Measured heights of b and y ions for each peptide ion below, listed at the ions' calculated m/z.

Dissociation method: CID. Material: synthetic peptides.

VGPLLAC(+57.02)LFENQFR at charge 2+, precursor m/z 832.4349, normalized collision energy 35
	(254.150;100) b3+
	(322.187;1200) y2+
	(367.234;500) b4+
	(450.246;900) y3+
	(480.318;2100) b5+
	(551.355;1899) b6+
	(557.261;100) y8++
	(564.289;3601) y4+
	(693.331;3701) y5+
	(711.386;900) b7+
	(754.390;5498) y12++
	(782.901;900) y13++
	(824.470;1500) b8+
	(840.400;4700) y6+
	(953.484;2500) y7+
	(971.538;2000) b9+
	(1100.581;1700) b10+
	(1113.515;6499) y8+
	(1184.552;10000) y9+
	(1214.624;500) b11+
	(1297.636;2200) y10+
	(1342.682;800) b12+
	(1410.720;100) y11+
	(1489.751;700) b13+

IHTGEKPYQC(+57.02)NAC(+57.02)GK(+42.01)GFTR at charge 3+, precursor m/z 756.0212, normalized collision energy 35
	(251.150;1300) b2+
	(276.167;200) y2+
	(333.682;500) b6++
	(352.198;200) b3+
	(423.235;100) y3+
	(434.211;100) y7++
	(469.729;100) y8++
	(480.257;600) y4+
	(526.751;100) y9++
	(538.262;200) b5+
	(606.766;100) y10++
	(607.785;200) b10++
	(650.362;300) y5+
	(664.806;500) b11++
	(666.357;400) b6+
	(670.795;200) y11++
	(700.325;600) b12++
	(707.383;800) y6+
	(780.340;300) b13++
	(800.853;700) y13++
	(864.901;600) y14++
	(867.414;1300) y7+
	(893.904;600) b15++
	(926.473;100) b8+
	(929.422;100) y15++
	(938.451;600) y8+
	(957.933;3799) y16++
	(995.949;200) b17++
	(1008.457;10000) y17++
	(1046.472;200) b18++
	(1052.494;500) y9+
	(1212.525;500) y10+
	(1600.699;200) y13+

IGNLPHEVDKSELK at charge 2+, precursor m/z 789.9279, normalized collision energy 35
	(260.197;700) y2+
	(285.156;1700) b3+
	(389.239;200) y3+
	(398.240;700) b4+
	(474.256;200) y8++
	(476.271;900) y4+
	(542.785;900) y9++
	(552.296;100) b10++
	(591.312;3601) y10++
	(595.812;200) b11++
	(604.366;3601) y5+
	(632.352;600) b6+
	(647.854;1000) y11++
	(660.333;1200) b12++
	(704.875;1400) y12++
	(716.875;1801) b13++
	(719.393;1100) y6+
	(733.386;2000) y13++
	(761.394;1700) b7+
	(818.462;1200) y7+
	(860.462;1300) b8+
	(947.504;1400) y8+
	(975.489;3701) b9+
	(1084.563;900) y9+
	(1103.584;900) b10+
	(1181.616;10000) y10+
	(1190.616;200) b11+
	(1294.700;200) y11+
	(1319.659;2300) b12+
	(1432.743;900) b13+

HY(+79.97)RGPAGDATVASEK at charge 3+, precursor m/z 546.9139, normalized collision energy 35
	(217.616;300) y4++
	(276.155;500) y2+
	(297.613;300) b4++
	(346.139;300) b5++
	(353.193;500) y7++
	(363.187;1200) y3+
	(381.096;400) b2+
	(381.658;1801) b6++
	(410.169;900) b7++
	(434.225;800) y4+
	(439.217;200) y9++
	(467.682;6602) b8++
	(474.735;300) y10++
	(503.201;2200) b9++
	(523.262;500) y11++
	(533.293;1100) y5+
	(537.197;10000) b3+
	(553.724;600) b10++
	(594.218;3701) b4+
	(603.259;2200) b11++
	(629.823;2200) y13++
	(634.341;1100) y6+
	(638.777;3501) b12++
	(682.293;1400) b13++
	(691.271;200) b5+
	(705.378;2600) y7+
	(746.814;1899) b14++
	(751.338;4199) y14++
	(762.308;400) b6+
	(819.330;200) b7+
	(820.405;600) y8+
	(877.426;1200) y9+
	(934.357;400) b8+
	(948.463;100) y10+
	(1045.516;200) y11+

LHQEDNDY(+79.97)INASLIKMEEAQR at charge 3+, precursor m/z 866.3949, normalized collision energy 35
	(251.150;2747) b2+
	(252.132;330) y4++
	(303.178;330) y2+
	(374.215;1868) y3+
	(379.209;2197) b3+
	(446.221;1318) y7++
	(503.257;3627) y4+
	(508.251;879) b4+
	(548.193;330) b8++
	(559.305;549) y9++
	(602.821;1538) y10++
	(604.735;330) b9++
	(623.278;2087) b5+
	(632.300;3407) y5+
	(638.340;1098) y11++
	(661.756;879) b10++
	(695.361;1648) y12++
	(697.275;1868) b11++
	(737.321;549) b6+
	(740.791;879) b12++
	(751.903;879) y13++
	(763.340;10000) y6+
	(797.333;549) b13++
	(852.348;1208) b7+
	(853.875;330) b14++
	(873.418;2417) y14++
	(891.435;7141) y7+
	(917.922;220) b15++
	(930.932;879) y15++
	(983.442;549) b16++
	(987.953;2967) y16++
	(1004.519;4174) y8+
	(1045.467;2307) y17++
	(1047.964;549) b17++
	(1095.378;1428) b8+
	(1109.988;3517) y18++
	(1112.485;549) b18++
	(1117.603;2307) y9+
	(1148.004;989) b19++
	(1174.017;659) y19++
	(1204.635;1758) y10+
	(1208.462;1318) b9+
	(1212.033;659) b20++
	(1275.673;549) y11+
	(1322.505;440) b10+
	(1389.715;769) y12+
	(1393.542;440) b11+
	(1480.574;220) b12+
	(1502.800;110) y13+
	(1593.658;330) b13+
	(1706.742;659) b14+

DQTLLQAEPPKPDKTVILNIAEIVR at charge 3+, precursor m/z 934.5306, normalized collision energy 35
	(345.140;200) b3+
	(387.271;200) y3+
	(458.225;200) b4+
	(516.314;300) y4+
	(571.309;500) b5+
	(587.351;900) y5+
	(684.932;300) y12++
	(699.367;300) b6+
	(700.435;800) y6+
	(742.446;100) y13++
	(770.404;600) b7+
	(781.415;100) b14++
	(790.972;1200) y14++
	(814.478;2200) y7+
	(831.938;600) b15++
	(855.020;300) y15++
	(881.473;1600) b16++
	(899.447;1899) b8+
	(903.546;500) y16++
	(927.562;1400) y8+
	(952.072;10000) y17++
	(994.557;400) b18++
	(996.500;100) b9+
	(1016.594;1000) y18++
	(1040.646;2100) y9+
	(1051.578;300) b19++
	(1052.112;3000) y19++
	(1108.120;2300) b20++
	(1116.141;2600) y20++
	(1139.715;700) y10+
	(1143.639;200) b21++
	(1172.684;2600) y21++
	(1208.160;200) b22++
	(1221.647;200) b11+
	(1229.226;800) y22++
	(1240.762;700) y11+
	(1264.702;100) b23++
	(1279.749;800) y23++
	(1314.236;200) b24++
	(1318.700;100) b12+
	(1368.857;300) y12+
	(1433.727;300) b13+
	(1580.937;300) y14+

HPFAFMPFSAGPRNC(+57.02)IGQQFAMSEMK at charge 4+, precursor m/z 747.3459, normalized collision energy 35
	(235.119;825) b2+
	(278.153;619) y2+
	(313.138;103) y5++
	(348.656;412) y6++
	(366.170;309) b6++
	(382.187;309) b3+
	(407.196;928) y3+
	(414.697;721) b7++
	(422.191;619) y7++
	(453.224;412) b4+
	(486.220;1237) y8++
	(488.231;1031) b8++
	(494.228;1855) y4+
	(519.919;825) b14+++
	(531.747;1031) b9++
	(550.249;721) y9++
	(567.266;1237) b10++
	(573.262;2166) b15+++
	(578.760;1134) y10++
	(595.776;3608) b11++
	(599.613;2371) y15+++
	(600.293;1649) b5+
	(610.957;1443) b16+++
	(618.620;1547) y16+++
	(625.268;2783) y5+
	(635.302;1237) y11++
	(642.299;2474) y17+++
	(644.303;825) b12++
	(671.310;1649) y18+++
	(672.650;2166) b18+++
	(696.305;6392) y6+
	(715.317;10000) y12++
	(720.333;3506) y19+++
	(722.353;1855) b13++
	(731.333;6597) b6+
	(752.683;309) y20+++
	(764.359;7734) b20+++
	(772.339;1134) y13++
	(779.375;1237) b14++
	(788.038;5361) b21+++
	(796.364;825) y21+++
	(828.386;1134) b7+
	(831.719;721) b22+++
	(843.374;6392) y7+
	(845.386;5874) y22+++
	(850.389;1134) y14++
	(859.390;5361) b15++
	(860.729;5361) b23+++
	(869.065;515) y23+++
	(898.916;3196) y15++
	(903.743;2578) b24+++
	(915.932;6802) b16++
	(927.426;5054) y16++
	(944.443;4639) b17++
	(947.424;2991) b25+++
	(950.439;1340) y25+++
	(962.945;1134) y17++
	(971.432;4434) y8+
	(975.455;1649) b8+
	(1006.461;4021) y18++
	(1008.472;4226) b18++
	(1062.487;619) b9+
	(1072.501;3093) b19++
	(1079.995;619) y19++
	(1099.491;309) y9+
	(1128.522;1443) y20++
	(1133.524;309) b10+
	(1146.036;206) b20++
	(1156.513;1547) y10+
	(1181.554;309) b21++
	(1194.042;206) y21++
	(1267.576;309) y22++
	(1376.629;103) y24++

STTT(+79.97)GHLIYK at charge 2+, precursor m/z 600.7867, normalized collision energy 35
	(189.087;1300) b2+
	(310.176;10000) y2+
	(337.205;1700) y5++
	(365.716;300) y6++
	(389.660;1200) b7++
	(423.260;5400) y3+
	(446.202;200) b8++
	(456.223;800) y7++
	(471.149;700) b4+
	(506.747;6802) y8++
	(528.170;1100) b5+
	(536.344;6299) y4+
	(557.271;1700) y9++
	(665.229;2800) b6+
	(673.403;2600) y5+
	(730.425;9102) y6+
	(778.313;2700) b7+
	(891.397;7500) b8+
	(911.439;2000) y7+
	(1012.486;2900) y8+
	(1054.460;3401) b9+

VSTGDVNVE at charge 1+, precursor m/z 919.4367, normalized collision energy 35
	(361.172;500) y3+
	(460.240;1200) y4+
	(559.272;1700) b6+
	(575.267;100) y5+
	(632.289;200) y6+
	(673.315;2400) b7+
	(733.336;2300) y7+
	(772.384;10000) b8+
	(820.368;200) y8+

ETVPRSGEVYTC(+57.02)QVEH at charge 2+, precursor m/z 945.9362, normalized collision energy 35
	(285.119;600) y2+
	(384.188;600) y3+
	(512.246;400) y4+
	(583.320;500) b5+
	(610.301;100) b11++
	(670.352;200) b6+
	(672.277;1801) y5+
	(690.317;300) b12++
	(727.373;700) b7+
	(732.830;200) y12++
	(754.346;900) b13++
	(773.325;3701) y6+
	(781.357;9800) y13++
	(803.880;1000) b14++
	(830.891;2900) y14++
	(856.416;4099) b8+
	(868.401;2200) b15++
	(881.415;5498) y15++
	(936.388;7798) y7+
	(955.484;2000) b9+
	(1035.456;1500) y8+
	(1118.548;4600) b10+
	(1164.499;300) y9+
	(1219.595;2700) b11+
	(1221.521;600) y10+
	(1308.552;700) y11+
	(1379.626;1300) b12+
	(1507.685;2200) b13+
	(1561.706;1000) y13+
	(1606.753;6001) b14+
	(1735.796;10000) b15+

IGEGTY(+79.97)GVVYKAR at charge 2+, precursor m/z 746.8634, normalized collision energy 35
	(246.156;1200) y2+
	(300.155;200) b3+
	(357.177;400) b4+
	(374.251;3301) y3+
	(396.740;300) y7++
	(458.225;300) b5+
	(518.255;600) y8++
	(537.314;10000) y4+
	(568.779;1400) y9++
	(597.289;9902) y10++
	(624.289;1100) b11++
	(636.383;7300) y5+
	(659.808;200) b12++
	(661.811;1200) y11++
	(690.321;7998) y12++
	(701.254;1100) b6+
	(735.451;1000) y6+
	(758.276;200) b7+
	(792.473;4600) y7+
	(857.344;1400) b8+
	(956.412;1700) b9+
	(1035.502;2100) y8+
	(1119.476;800) b10+
	(1136.550;800) y9+
	(1193.571;1300) y10+
	(1247.571;300) b11+
	(1318.608;500) b12+

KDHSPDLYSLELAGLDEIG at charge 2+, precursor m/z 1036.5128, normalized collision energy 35
	(381.188;200) b3+
	(468.220;400) b4+
	(603.298;200) y6+
	(643.307;200) b11++
	(674.336;500) y7+
	(680.300;500) b6+
	(699.849;200) b12++
	(735.367;700) b13++
	(763.878;800) b14++
	(787.420;500) y8+
	(793.384;700) b7+
	(820.420;1899) b15++
	(877.933;3000) b16++
	(916.462;400) y9+
	(942.455;6802) b17++
	(956.447;1600) b8+
	(972.465;200) y18++
	(998.997;10000) b18++
	(1043.479;200) b9+
	(1116.578;200) y11+
	(1156.563;1100) b10+
	(1279.642;200) y12+
	(1285.606;1400) b11+
	(1392.726;300) y13+
	(1398.690;1600) b12+
	(1469.727;1899) b13+
	(1526.749;300) b14+
	(1604.805;300) y15+
	(1639.833;400) b15+
	(1754.859;100) b16+
	(1828.896;100) y17+